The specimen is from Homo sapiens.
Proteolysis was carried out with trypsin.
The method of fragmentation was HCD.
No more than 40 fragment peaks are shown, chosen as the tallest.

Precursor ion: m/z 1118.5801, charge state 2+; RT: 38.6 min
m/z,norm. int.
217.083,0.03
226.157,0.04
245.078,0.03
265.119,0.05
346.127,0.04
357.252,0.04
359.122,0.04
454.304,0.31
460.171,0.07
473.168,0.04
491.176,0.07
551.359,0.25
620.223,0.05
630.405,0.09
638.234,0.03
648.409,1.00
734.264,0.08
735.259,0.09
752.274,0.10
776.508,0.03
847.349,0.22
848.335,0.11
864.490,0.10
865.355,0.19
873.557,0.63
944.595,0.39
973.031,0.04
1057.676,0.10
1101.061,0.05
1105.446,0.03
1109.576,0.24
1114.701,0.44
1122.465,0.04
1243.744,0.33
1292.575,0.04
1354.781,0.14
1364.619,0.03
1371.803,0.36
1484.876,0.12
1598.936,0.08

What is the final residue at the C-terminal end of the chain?
K (lysine).

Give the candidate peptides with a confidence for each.
EYTDENIQEGLAPKPPPPIK
Reliability: secure

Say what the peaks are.
internal TD = 217.083; internal PK = 226.157; internal DE = 245.078; a2 = 265.119; internal TDE = 346.127; y3 = 357.252; internal DEN = 359.122; y4 = 454.304; internal TDEN = 460.171; b4-H2O = 491.176; y5 = 551.359; b5-H2O = 620.223; b5 = 638.234; y6 = 648.409; b6-H2O = 734.264; b6-NH3 = 735.259; b6 = 752.274; y7 = 776.508; b7-H2O = 847.349; b7-NH3 = 848.335; y16(2+) = 864.490; b7 = 865.355; y8 = 873.557; y9 = 944.595; y10 = 1057.676; b9-NH3 = 1105.446; precursor-H2O(2+) = 1109.576; y11 = 1114.701; b9 = 1122.465; y12 = 1243.744; b11 = 1292.575; y13-NH3 = 1354.781; y13 = 1371.803; y14 = 1484.876; y15 = 1598.936

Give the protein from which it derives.
Mediator of RNA polymerase II transcription subunit 7 (MED7, O43513), residues 20 to 39.